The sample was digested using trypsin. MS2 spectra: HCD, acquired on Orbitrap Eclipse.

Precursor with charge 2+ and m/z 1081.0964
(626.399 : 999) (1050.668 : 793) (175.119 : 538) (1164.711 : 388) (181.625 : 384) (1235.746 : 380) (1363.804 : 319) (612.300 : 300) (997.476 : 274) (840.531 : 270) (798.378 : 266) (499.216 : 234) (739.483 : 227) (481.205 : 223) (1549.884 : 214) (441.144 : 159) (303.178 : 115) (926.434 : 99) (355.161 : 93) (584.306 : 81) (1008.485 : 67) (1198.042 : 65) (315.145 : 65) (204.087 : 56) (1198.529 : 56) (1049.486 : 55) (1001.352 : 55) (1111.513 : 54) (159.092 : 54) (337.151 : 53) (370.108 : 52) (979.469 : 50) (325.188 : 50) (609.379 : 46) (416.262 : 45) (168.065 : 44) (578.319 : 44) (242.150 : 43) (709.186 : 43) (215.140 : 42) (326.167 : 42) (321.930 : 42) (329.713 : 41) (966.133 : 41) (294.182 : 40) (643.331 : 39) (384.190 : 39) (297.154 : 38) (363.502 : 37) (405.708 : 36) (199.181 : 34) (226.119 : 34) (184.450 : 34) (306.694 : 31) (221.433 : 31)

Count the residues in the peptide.
Number of residues: 20.

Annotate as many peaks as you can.
175.12 is y1 +R; 303.18 is y2 +Q; 416.26 is y3 +L; 626.40 is y5 +PL; 739.48 is y6 +L; 840.53 is y7 +T; 1050.67 is y9 +PI; 1164.71 is y10 +N; 1235.75 is y11 +A; 1363.80 is y12 +Q; 1549.88 is y13 +W; 355.16 is b4; 499.22 is b6 +SG; 612.30 is b7 +L; 798.38 is b8 +W; 926.43 is b9 +Q; 997.48 is b10 +A; 1111.51 is b11 +N; 337.15 is b4-H2O; 481.21 is b6-H2O; 979.47 is b10-H2O; 584.31 is a7; 215.14 is internal IT; 242.15 is internal LQ; 315.15 is internal WQ; 325.19 is internal NPI; 159.09 is immonium W

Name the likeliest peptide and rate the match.
(pyro)-QVGSSGLWQANPITLPLLQR
Reliability: secure

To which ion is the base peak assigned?
The peak at m/z 626.399 is y5: the last 5 residues (PLLQR), charge 1+.